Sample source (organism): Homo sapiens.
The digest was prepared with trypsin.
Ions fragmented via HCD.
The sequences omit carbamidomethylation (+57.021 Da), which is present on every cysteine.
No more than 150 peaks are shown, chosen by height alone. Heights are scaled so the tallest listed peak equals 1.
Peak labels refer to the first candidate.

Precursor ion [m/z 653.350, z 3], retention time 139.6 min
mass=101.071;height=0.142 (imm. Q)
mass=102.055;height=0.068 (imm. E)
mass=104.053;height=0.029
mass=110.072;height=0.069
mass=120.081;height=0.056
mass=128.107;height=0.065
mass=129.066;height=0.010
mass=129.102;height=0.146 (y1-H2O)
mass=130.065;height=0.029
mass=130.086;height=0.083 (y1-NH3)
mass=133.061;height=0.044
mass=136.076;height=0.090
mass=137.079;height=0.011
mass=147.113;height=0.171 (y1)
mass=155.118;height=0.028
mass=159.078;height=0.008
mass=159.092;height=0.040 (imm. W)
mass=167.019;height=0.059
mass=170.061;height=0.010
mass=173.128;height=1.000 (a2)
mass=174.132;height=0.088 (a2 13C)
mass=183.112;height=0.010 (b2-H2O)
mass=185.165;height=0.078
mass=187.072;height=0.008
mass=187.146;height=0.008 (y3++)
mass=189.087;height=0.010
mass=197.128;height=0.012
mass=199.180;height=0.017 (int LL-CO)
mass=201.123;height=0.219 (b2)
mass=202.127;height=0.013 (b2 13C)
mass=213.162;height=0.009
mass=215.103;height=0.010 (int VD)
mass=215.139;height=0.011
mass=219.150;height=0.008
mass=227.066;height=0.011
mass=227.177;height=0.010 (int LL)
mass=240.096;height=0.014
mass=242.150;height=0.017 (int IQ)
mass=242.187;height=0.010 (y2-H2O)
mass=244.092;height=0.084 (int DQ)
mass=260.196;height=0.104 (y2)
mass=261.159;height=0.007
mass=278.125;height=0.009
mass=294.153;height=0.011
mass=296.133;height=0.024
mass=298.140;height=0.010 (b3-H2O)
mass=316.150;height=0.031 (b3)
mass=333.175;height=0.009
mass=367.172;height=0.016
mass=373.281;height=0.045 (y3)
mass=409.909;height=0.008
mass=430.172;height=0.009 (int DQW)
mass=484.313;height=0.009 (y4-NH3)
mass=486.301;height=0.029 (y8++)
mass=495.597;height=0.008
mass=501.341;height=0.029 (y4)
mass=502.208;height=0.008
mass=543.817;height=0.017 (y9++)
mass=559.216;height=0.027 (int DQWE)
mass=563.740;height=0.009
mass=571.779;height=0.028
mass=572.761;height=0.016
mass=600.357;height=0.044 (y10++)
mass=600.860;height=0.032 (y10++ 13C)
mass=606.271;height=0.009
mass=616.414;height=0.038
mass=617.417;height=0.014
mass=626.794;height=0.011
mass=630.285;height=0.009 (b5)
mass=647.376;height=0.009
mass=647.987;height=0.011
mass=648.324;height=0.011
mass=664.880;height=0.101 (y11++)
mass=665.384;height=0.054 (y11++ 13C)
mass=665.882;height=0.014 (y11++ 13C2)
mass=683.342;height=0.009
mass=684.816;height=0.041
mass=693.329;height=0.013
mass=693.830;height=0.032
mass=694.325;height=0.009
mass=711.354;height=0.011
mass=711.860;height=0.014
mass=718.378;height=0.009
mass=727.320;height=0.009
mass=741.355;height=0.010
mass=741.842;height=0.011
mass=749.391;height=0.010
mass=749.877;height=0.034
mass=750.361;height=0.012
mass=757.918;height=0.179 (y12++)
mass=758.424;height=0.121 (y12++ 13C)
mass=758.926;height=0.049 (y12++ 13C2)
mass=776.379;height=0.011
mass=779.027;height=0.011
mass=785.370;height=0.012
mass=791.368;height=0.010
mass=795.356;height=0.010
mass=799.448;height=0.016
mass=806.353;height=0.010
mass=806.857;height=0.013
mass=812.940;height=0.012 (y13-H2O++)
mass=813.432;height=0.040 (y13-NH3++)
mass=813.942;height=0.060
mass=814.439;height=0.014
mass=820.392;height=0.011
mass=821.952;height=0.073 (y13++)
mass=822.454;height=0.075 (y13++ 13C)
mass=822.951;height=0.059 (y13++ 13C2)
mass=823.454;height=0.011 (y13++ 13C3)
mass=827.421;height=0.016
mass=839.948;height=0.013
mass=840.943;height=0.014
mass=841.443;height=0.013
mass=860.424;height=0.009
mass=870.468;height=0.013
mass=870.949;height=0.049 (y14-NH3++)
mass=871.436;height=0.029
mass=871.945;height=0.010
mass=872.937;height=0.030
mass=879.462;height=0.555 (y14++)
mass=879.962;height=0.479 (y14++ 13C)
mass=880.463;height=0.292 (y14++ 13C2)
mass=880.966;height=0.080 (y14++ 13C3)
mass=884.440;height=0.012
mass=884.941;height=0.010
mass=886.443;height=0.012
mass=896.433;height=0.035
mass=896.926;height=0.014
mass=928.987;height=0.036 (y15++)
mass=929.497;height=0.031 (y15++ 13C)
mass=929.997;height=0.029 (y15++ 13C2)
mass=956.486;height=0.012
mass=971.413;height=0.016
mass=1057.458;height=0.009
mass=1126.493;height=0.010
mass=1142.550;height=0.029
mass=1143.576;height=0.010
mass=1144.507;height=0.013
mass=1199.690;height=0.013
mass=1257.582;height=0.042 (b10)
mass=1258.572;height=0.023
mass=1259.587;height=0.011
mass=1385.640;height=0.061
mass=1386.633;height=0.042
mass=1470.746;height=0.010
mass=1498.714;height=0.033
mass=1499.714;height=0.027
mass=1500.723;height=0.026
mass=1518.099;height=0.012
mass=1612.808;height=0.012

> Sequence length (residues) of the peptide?
Residues: 16.

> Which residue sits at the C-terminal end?
K (lysine).

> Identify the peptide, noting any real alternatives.
TVDQWEIDRNSIQLLK
Probability: 0.99

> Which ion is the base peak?
m/z 173.128 is assigned as a2, that is, the first 2 residues (TV), charge 1+, minus CO.

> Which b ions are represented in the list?
b2, b3, b5 and b10.

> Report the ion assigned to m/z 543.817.
m/z 543.817 is identified as y9++, representing the last 9 residues (DRNSIQLLK), charge 2+.

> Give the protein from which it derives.
Tyrosine-protein kinase FRK (FRK, P42685), residues 223 to 238.